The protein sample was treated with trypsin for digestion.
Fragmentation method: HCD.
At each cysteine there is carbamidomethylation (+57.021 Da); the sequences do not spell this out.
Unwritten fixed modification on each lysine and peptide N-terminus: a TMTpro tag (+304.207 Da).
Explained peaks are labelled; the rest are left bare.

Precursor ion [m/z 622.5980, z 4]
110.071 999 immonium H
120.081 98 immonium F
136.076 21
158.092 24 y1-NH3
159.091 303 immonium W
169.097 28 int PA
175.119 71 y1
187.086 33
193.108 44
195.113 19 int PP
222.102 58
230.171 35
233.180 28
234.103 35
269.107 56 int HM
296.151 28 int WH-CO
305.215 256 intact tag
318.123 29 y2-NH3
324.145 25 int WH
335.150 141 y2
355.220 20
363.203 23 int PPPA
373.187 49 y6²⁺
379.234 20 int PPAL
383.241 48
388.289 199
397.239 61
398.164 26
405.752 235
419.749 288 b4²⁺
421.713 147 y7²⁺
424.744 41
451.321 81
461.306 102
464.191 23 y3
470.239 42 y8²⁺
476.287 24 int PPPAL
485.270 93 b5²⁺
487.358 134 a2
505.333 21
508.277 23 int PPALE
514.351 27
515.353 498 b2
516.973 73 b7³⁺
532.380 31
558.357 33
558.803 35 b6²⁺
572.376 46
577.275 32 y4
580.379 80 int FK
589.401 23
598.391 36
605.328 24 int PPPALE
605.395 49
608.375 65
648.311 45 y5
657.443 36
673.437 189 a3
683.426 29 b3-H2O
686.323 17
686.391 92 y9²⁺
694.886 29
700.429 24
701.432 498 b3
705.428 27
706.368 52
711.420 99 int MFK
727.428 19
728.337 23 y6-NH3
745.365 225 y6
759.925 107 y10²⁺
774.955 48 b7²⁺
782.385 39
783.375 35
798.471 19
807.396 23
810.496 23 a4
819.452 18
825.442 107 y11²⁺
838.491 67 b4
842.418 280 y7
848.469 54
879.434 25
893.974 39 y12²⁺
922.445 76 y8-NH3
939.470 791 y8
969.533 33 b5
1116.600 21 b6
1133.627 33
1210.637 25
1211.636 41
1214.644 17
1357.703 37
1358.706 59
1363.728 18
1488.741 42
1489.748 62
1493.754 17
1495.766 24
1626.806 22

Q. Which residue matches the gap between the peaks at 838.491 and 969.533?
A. The gap is 131.042, which matches methionine (M), residue mass 131.040.

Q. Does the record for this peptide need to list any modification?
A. Modifications to report: none.

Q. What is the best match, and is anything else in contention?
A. PLWHMFKPPPALECR (prob. 0.99)

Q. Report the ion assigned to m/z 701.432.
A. The m/z 701.432 peak is b3, meaning the first 3 residues (PLW), charge 1+.

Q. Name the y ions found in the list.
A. y1, y2, y3, y4, y5, y6, y7, y8, y9, y10, y11 and y12.